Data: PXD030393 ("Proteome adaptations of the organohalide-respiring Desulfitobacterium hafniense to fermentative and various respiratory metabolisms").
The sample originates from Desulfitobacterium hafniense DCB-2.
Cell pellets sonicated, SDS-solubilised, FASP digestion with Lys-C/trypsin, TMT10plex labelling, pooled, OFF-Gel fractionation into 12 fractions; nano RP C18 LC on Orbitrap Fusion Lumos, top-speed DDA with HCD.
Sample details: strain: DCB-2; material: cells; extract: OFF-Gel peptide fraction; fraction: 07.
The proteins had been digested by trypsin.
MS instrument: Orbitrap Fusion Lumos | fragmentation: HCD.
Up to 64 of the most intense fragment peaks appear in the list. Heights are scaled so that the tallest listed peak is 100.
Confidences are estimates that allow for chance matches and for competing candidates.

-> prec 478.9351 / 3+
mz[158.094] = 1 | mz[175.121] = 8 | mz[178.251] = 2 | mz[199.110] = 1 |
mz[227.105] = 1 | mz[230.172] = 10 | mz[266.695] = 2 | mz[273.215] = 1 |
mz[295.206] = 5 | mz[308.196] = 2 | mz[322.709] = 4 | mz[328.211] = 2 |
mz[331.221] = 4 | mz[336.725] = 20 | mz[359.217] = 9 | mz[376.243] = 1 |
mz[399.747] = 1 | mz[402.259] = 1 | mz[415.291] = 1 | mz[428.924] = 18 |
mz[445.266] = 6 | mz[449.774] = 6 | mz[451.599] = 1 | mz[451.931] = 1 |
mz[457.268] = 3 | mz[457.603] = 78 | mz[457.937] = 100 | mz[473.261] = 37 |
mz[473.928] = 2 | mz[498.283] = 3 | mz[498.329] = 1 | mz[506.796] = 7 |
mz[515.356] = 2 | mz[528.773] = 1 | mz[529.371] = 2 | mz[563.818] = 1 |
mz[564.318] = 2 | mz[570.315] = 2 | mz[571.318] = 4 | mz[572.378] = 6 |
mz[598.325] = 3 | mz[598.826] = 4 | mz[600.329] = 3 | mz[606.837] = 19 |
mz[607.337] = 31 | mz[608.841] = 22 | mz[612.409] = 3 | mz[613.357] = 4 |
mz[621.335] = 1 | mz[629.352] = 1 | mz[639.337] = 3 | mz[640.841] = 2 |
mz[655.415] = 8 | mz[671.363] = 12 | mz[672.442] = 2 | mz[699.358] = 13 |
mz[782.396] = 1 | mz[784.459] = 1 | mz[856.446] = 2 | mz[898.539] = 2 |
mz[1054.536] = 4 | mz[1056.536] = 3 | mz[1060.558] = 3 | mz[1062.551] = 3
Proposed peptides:
#1 (tmt)-ENPEM(ox)GK(tmt)R (near certain, 99%)
Calculated mass: 1433.7702 Da
Error: +9.2 ppm
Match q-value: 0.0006
From protein: Glutamine--tRNA ligase (glnS, B8G0E0)
Residues: 370-377
Stretches of unproven order: none
Fragment matches: 158.094 -> y1-17; 175.121 -> y1; 230.172 -> tag ion; 266.695 -> y2^2; 295.206 -> y3^2; 331.221 -> a1; 359.217 -> b1; 445.266 -> a2; 457.603 -> parent-64^3; 457.937 -> parent-64^3 13C; 473.261 -> b2; 515.356 -> y2-17; 570.315 -> b3; 572.378 -> y3-17; 671.363 -> a4; 672.442 -> y4-64; 699.358 -> b4; 782.396 -> b5-64; 898.539 -> y6-64